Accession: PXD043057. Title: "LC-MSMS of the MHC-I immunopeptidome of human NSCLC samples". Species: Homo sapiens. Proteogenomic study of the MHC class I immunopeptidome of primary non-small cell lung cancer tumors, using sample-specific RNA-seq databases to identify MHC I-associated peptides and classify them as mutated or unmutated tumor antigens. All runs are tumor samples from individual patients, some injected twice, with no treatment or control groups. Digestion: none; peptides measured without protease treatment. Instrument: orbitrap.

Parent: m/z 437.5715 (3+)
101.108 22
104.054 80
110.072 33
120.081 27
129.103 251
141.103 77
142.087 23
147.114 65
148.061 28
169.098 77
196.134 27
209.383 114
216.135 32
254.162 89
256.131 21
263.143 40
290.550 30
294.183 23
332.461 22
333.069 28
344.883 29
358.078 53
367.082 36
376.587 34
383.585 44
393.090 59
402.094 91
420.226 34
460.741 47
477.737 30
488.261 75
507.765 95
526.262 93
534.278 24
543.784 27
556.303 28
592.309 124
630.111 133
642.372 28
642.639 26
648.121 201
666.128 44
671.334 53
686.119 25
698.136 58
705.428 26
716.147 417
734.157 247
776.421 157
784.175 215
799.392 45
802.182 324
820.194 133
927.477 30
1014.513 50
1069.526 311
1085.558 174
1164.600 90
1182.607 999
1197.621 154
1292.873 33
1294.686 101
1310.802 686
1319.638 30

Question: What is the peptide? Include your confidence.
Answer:
#1 KPASKQDRHML | 99%

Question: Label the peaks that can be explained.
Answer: 263.143 = y2 | 556.303 = y4 | 671.334 = y5 | 799.392 = y6 | 927.477 = y7 | 1014.513 = y8 | 507.765 = y8(2+) | 1085.558 = y9 | 1182.607 = y10 | 534.278 = y9-18(2+) | 1164.600 = y10-18 | 101.108 = a1 | 256.131 = internal-PAS | 104.054 = Imm-M | 110.072 = Imm-H

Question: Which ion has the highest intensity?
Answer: The ion observed at m/z 1182.607 is y10. It represents the last 10 residues (PASKQDRHML), charge 1+.

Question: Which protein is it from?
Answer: SMC5-SMC6 complex localization factor protein 2 (SLF2, Q8IX21), residues 56 to 66.

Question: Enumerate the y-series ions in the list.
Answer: y2, y4, y5, y6, y7, y8, y9 and y10.